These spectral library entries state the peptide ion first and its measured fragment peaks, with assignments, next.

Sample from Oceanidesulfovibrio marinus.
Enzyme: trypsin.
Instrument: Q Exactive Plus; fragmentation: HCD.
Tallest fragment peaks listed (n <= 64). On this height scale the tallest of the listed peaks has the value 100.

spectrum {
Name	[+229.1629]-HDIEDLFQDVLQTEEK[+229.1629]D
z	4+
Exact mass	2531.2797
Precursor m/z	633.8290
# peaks
101.0714  24 = imm Q
102.0554  28 = imm E
110.0715  24 = imm H
120.0809  100 = imm F
136.0758  16
159.0916  17
201.1232  8
203.1029  8 = int. TE-CO
212.1029  9
213.0867  10 = int. TE-H2O
220.3442  10
227.0659  8
230.1701  35 = tag ion
231.0974  13 = int. TE
242.1498  12 = int. LQ
243.1340  9 = int. IE
244.0927  29 = int. QD
248.1808  11
276.1341  14 = int. FQ
284.1758  16
298.1734  9 = b3^2
306.7050  13
343.1612  10 = int. QDV
362.6948  10 = b4^2
376.2751  66
391.1606  29 = int. FQD
420.2080  89 = b5^2
462.7525  13
463.3066  18
475.3440  29
476.7502  46 = b6^2
480.7452  11 = y6-H2O^2
482.2560  19 = b2
487.3084  13 = int. EK[+229.1629]
491.3023  39 = y2
550.2843  16 = b7^2
589.3885  8
595.3395  10 = b3
610.3767  21
612.4025  10
614.3144  11 = b8^2
620.3453  50 = y3
627.3768  15
650.3333  12
663.3181  11 = b9-NH3^2
671.8275  87 = b9^2
685.3984  10
700.4411  8
705.3769  9
718.4307  10
724.3808  9 = b4
749.3874  29 = y4
756.4883  14
798.4919  9
813.3987  12
839.4094  43 = b5
850.4356  35 = y5
869.5724  10
952.4942  39 = b6
960.4806  14 = y6-H2O
961.4712  12 = y6-NH3
978.4941  11 = y6
1055.5962  8
1099.5625  16 = b7
}
Estimated confidence: 99%

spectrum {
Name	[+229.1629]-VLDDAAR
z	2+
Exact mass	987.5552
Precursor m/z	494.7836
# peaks
112.0872  6 = imm R-NH3
113.0712  2
114.0664  5
115.0867  5 = int. AA-CO
116.0708  7
123.6929  3
123.6980  2
133.0966  2
135.4067  1
143.0816  2 = int. AA
143.8389  1
157.1080  2 = y1-H2O
158.0922  23 = y1-NH3
175.1100  2
175.1188  76 = y1
175.1277  2
175.1562  3
188.1593  2
211.1188  1
220.8411  2
221.6095  6
221.6218  3
223.7844  1
229.1293  14 = y2-NH3
230.1700  32 = tag ion
246.1552  4 = y2
265.0714  1
282.1555  3
300.1660  5 = y3-NH3
301.2429  15 = a1
301.6675  2
302.0985  2 = int. DDA
317.1925  100 = y3
328.2350  1
329.2382  20 = b1
336.6920  1
344.1442  2 = int. LDD
415.1910  2 = y4-NH3
432.2195  47 = y4
442.3217  10 = b2
459.3496  3
473.7715  2
485.7807  6 = precursor-H2O^2
487.2762  1
530.2211  2 = y5-NH3
547.2462  6 = y5
556.3463  2
557.3490  38 = b3
600.3928  4
638.0676  1
660.3304  16 = y6
671.3742  4
672.3757  74 = b4
715.4157  3 = a5
742.4100  2
743.4127  30 = b5
759.3986  5
786.4532  4 = a6
813.4100  4
814.4542  12 = b6
816.4164  4
830.4352  14
831.4365  34
834.4431  12
}
Estimated confidence: 99%

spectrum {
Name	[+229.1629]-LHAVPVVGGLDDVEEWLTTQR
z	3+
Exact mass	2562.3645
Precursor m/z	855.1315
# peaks
102.0553  5 = imm E
120.0809  5
141.1022  5
169.0970  10
169.1334  11
175.1188  10 = y1
197.1283  20
230.1699  6 = tag ion
231.0972  7
284.1601  6
296.1964  13 = int. VPV
302.1340  8
303.1770  4 = y2
325.7123  10 = b4^2
332.1600  4
374.2391  6 = b5^2
376.2752  8
390.2088  17
404.2244  7 = y3
423.7729  11 = b6^2
432.2284  4
498.5890  9
504.5920  10
505.2709  13 = y4
530.3286  7 = b9^2
531.6116  20
549.2539  16
551.3500  12 = b3
556.2869  13
559.2899  6
565.2941  17
571.2972  10
608.3073  10
612.8290  23
618.3558  7 = y5
632.3135  5
641.3378  7
650.4180  44 = b4
701.8976  8 = b12^2
705.8607  26
747.3801  13
756.3835  22
766.3472  8
796.9133  7
804.4355  8 = y6
805.9188  27
846.5409  6 = b6
847.4363  10
911.9604  6
920.9641  27
929.4092  9
933.4769  6 = y7
945.6075  5 = b7
955.9828  5
956.4822  62
1000.4485  6
1006.0170  26
1062.5220  10 = y8
1080.4750  4
1097.5001  100
1104.0773  16
1196.5653  5
1297.6152  8
1391.6461  4 = y11
}
Estimated confidence: 99%

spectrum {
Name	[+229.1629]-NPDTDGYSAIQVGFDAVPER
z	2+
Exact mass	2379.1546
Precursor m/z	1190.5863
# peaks
112.0872  2 = imm R-NH3
132.2835  9
132.2899  5
132.3392  11
132.3455  7
132.3948  7
132.4011  4
173.1496  4
175.1188  25 = y1
176.1595  4
227.1024  2 = int. PE
230.1700  33 = tag ion
247.1965  3
297.6358  2
297.7610  3
297.7827  2
301.6641  2
316.2177  19 = a1
341.1813  2
343.2095  2
344.2126  100 = b1
384.1873  16 = y3-NH3
401.2138  41 = y3
429.1609  2 = int. PDTD
441.2653  6 = b2
500.2836  6 = y4
556.2924  54 = b3
566.7574  3
571.3194  77 = y5
657.3406  6 = b4
675.3514  4
686.3464  6 = y6
771.3633  2
772.3671  68 = b5
829.3886  5 = b6
833.4140  2 = y7
890.4362  15 = y8
964.4589  3 = a7
989.5045  7 = y9
992.4515  8 = b7
1079.4818  4 = b8
1100.5426  2 = y10-NH3
1117.5654  9 = y10
1150.5223  7 = b9
1168.5718  2
1181.5801  10 = precursor-H2O^2
1182.0762  24 = precursor-NH3^2
1230.6493  5 = y11
1263.6062  11 = b10
1301.6843  4 = y12
1388.7142  8 = y13
1391.6680  7 = b11
1490.7365  6 = b12
1552.7800  2
1608.8015  35 = y15
1723.8247  4 = y16
1809.8512  12 = b15
1824.8761  12 = y17
1825.8781  15 = y17 13C
1979.9546  5 = b17
2036.9564  15 = y19
2151.9856  2
2206.0471  2 = b19
2222.0469  4
}
Estimated confidence: 99%

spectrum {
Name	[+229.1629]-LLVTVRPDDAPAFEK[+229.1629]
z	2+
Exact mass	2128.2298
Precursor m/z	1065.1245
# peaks
118.3437  21
118.3491  13
118.3992  22
118.4047  13
118.4550  11
118.4604  7
173.1494  3
175.1188  3
175.1562  3
176.1594  4
230.1699  39 = tag ion
248.1802  4
266.2712  6
266.2889  4
266.3967  7
266.4151  5
266.5227  3
266.5390  3
274.1868  5
301.6713  3
315.2586  3 = a1
343.2534  12 = b1
345.1962  3
376.2748  44 = y1
456.3374  11 = b2
505.3170  11 = y2
545.3038  4
555.4050  10 = b3
652.3873  7 = y3
656.4551  5 = b4
755.5253  4 = b5
813.4639  3
820.4771  14 = y5
877.4863  3 = b14^2
877.9888  4 = b14^2 13C
890.5139  3
891.5129  100 = y6
893.9991  3 = y14^2
894.5973  3 = b6-NH3
911.6228  10 = b6
986.0593  3
986.5620  5
1006.5402  34 = y7
1011.4794  4
1026.6926  3
1033.0094  4
1034.0453  5
1035.1083  5
1043.1063  7
1044.1141  7
1056.1238  11 = precursor-H2O^2
1056.6163  26 = precursor-NH3^2
1123.7024  40 = b8
1123.8389  3
1218.6172  9 = y9
1238.7295  72 = b9
1309.7672  5 = b10
1574.8398  4 = y12
1624.9270  4 = b13
1753.9713  7 = b14
1900.0569  3
1971.1196  7
1972.1129  10
1975.1183  11
}
Estimated confidence: 99%